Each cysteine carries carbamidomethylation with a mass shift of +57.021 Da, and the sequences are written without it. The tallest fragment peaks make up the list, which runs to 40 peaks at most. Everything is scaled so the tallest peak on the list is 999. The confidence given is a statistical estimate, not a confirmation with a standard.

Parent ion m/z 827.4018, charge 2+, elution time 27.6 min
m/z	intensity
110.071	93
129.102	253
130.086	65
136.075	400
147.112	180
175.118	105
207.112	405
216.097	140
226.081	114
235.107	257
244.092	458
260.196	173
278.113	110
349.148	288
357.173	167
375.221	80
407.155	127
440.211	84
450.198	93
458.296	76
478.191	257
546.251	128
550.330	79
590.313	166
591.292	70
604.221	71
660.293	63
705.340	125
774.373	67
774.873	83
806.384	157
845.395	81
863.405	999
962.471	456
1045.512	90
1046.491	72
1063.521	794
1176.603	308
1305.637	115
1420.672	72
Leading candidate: AYNELTVGTDNTDLK
Estimated confidence: 99%
Formula: C70H112N18O28
Calculated monoisotopic mass: 1652.7893 Da
Precursor error: -0.2 ppm
Share of listed intensity explained: 87%
Residues the ladder does not order: A1-Y2, N11-T12
Labelled peaks:
y1 147.112
y2 260.196
y3 375.221
y5 590.313
y6 705.340
y7 806.384
y8 863.405
y9 962.471
y10 1063.521
y11 1176.603
y12 1305.637
b2 235.107
b3 349.148
b4 478.191
y1-H2O 129.102
y1-NH3 130.086
y8-H2O 845.395
y10-H2O 1045.512
a2 207.112
a4 450.198
internal NT 216.097
internal NE-H2O 226.081
internal NE 244.092
internal YN 278.113
internal NEL 357.173
internal YNE 407.155
immonium Y 136.075

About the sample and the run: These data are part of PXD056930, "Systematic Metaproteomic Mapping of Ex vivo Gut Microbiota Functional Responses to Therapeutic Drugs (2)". Ex vivo fecal microbiota cultured with drugs; proteins trypsin-digested; label-free nanoLC-MS/MS on C18 tip column, 1 h gradient, Orbitrap Exploris 480, DDA top-15 HCD. Conditions of this sample: organism: human gut metagenome; material: feces (ex vivo cultured gut microbiota). Protease: trypsin. The fragmentation method was HCD, and the measurements were made on Orbitrap Exploris 480.